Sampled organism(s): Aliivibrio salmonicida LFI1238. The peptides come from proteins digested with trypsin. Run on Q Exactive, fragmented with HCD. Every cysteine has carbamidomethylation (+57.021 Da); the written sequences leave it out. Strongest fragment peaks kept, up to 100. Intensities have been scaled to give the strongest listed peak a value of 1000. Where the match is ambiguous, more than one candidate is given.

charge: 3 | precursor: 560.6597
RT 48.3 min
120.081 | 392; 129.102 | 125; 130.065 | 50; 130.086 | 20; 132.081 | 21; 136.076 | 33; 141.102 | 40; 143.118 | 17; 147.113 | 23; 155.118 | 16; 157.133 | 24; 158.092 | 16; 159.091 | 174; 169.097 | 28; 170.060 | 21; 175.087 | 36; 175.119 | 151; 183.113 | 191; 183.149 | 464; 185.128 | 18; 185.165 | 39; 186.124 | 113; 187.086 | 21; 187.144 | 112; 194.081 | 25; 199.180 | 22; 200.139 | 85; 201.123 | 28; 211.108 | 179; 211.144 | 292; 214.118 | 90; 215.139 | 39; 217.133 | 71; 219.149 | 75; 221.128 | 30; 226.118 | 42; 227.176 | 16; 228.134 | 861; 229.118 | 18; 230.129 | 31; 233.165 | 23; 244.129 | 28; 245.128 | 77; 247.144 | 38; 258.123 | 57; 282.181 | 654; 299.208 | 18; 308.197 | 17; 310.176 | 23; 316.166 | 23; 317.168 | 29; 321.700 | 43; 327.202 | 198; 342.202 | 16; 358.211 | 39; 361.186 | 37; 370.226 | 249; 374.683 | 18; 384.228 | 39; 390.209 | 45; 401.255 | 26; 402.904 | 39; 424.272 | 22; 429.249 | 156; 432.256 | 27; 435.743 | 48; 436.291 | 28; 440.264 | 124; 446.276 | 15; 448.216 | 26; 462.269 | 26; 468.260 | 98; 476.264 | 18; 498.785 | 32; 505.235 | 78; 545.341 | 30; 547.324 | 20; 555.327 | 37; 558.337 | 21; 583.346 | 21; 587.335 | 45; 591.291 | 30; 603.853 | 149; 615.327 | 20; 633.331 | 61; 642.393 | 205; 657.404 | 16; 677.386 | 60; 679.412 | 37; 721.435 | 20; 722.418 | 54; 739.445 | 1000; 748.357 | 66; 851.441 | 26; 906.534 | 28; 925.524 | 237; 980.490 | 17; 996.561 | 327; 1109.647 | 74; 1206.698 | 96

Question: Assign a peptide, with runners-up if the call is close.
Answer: LNVFPIAWPPLKER (0.99)

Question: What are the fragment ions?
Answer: 120.08 Imm-F, 157.13 internal IA-CO, 158.09 y1-NH3, 159.09 Imm-W, 175.12 y1, 183.15 internal PI-CO, 185.13 internal IA, 186.12 internal NV-CO, 200.14 a2, 211.11 b2-NH3, 211.14 internal PI, 214.12 internal NV, 217.13 internal FP-CO, 219.15 internal VF-CO, 228.13 b2, 230.13 internal AW-CO, 245.13 internal FP, 247.14 internal VF, 258.12 internal AW, 282.18 internal PIA, 299.21 a3, 308.20 internal PPL, 310.18 b3-NH3, 321.70 y5^2, 327.20 b3, 358.21 internal FPI, 361.19 internal NVF, 370.23 y6^2, 429.25 internal FPIA, 432.26 y3, 436.29 internal PPLK, 468.26 internal PIAW, 498.79 y8^2, 545.34 y4, 555.33 y9^2, 603.85 y10^2, 642.39 y5, 677.39 y11^2, 721.44 y6-H2O, 722.42 y6-NH3, 739.45 y6, 925.52 y7, 996.56 y8, 1109.65 y9, 1206.70 y10

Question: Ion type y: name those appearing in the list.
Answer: y1, y3, y4, y5, y6, y7, y8, y9, y10 and y11.

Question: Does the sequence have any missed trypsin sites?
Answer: 1 (after K12).

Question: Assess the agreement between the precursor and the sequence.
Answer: Calculation gives m/z 560.6592, hence an error of +0.8 ppm.

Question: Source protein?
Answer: Sigma-54 dependent response regulator (flaM, B6EJE0), residues 290 to 303.